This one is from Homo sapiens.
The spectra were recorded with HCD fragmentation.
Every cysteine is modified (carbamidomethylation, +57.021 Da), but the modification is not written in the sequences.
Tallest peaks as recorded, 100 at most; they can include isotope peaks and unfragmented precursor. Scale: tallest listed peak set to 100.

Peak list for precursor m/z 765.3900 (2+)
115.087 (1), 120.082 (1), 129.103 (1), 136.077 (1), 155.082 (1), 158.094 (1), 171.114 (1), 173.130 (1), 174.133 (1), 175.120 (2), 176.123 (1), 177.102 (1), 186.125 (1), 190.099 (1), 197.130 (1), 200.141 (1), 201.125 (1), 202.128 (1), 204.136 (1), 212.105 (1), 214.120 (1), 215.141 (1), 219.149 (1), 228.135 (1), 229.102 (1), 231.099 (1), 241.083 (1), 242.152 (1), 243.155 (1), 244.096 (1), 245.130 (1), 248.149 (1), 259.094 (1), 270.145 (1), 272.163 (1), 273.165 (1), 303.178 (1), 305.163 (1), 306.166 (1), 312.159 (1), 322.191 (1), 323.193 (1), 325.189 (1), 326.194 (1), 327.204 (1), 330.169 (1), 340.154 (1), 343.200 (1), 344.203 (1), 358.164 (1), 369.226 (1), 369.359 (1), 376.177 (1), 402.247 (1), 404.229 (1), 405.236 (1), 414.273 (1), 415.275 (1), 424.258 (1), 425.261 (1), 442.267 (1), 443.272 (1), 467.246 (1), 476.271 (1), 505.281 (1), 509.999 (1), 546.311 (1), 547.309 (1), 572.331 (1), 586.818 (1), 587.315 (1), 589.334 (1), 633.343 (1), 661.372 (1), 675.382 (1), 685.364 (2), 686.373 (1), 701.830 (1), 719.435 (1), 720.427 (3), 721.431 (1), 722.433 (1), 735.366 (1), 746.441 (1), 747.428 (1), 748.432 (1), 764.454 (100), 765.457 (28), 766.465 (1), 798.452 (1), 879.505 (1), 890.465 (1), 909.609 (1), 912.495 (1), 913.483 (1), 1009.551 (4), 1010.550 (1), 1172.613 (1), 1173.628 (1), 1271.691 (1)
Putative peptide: EEVYPNLPADVQR - high
Modifications: none; Molecular formula: C67H104N18O23; Monoisotopic mass: 1528.7522 Da; Bonds covered: 9 of 12; From protein: Ran-binding protein 6 (RANBP6, O60518)
Ions assigned: 136.077 [Imm-Y] | 158.094 [y1-NH3] | 175.120 [y1] | 176.123 [y1 13C] | 231.099 [a2] | 241.083 [b2-H2O] | 259.094 [b2] | 303.178 [y2] | 325.189 [PNL internal] | 326.194 [PNL internal 13C] | 330.169 [a3] | 340.154 [b3-H2O] | 358.164 [b3] | 402.247 [y3] | 505.281 [y9²⁺] | 586.818 [y10²⁺] | 587.315 [y10²⁺ 13C] | 685.364 [y6] | 686.373 [y6 13C] | 798.452 [y7] | 912.495 [y8] | 1009.551 [y9] | 1010.550 [y9 13C] | 1172.613 [y10] | 1271.691 [y11]